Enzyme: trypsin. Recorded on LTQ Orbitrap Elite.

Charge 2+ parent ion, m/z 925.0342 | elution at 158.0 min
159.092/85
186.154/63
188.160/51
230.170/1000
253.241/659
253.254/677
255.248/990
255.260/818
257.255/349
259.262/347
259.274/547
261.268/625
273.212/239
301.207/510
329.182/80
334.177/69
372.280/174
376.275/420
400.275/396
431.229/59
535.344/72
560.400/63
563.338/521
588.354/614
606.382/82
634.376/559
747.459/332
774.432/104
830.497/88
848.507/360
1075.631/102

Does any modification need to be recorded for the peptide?
Yes, modified as follows: a TMT 6/10/11-plex tag on the N-terminus and a TMT 6/10/11-plex tag on K12.

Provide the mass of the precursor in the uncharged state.
1848.054 Da, calculated as (m/z − 1.00728) × 2.

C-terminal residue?
It is lysine (K).

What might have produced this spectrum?
[TMT6plex]-AVYAITLNWPDK[TMT6plex]
P(correct): 0.99
Competing matches: none

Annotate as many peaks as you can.
230.170 = cleaved tag; 588.354 = y3; 634.376 = b4; 563.338 = b3; 301.207 = b1; 376.275 = y1; 400.275 = b2; 848.507 = b6; 747.459 = b5; 273.212 = a1; 372.280 = a2; 774.432 = y4; 1075.631 = b8; 830.497 = b6-H2O; 159.092 = imm(W); 606.382 = a4; 329.182 = internal TLN; 535.344 = a3; 334.177 = internal VYA

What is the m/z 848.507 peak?
What appears at m/z 848.507 is b6, namely the first 6 residues (AVYAIT), charge 1+.

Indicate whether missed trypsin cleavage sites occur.
There are none.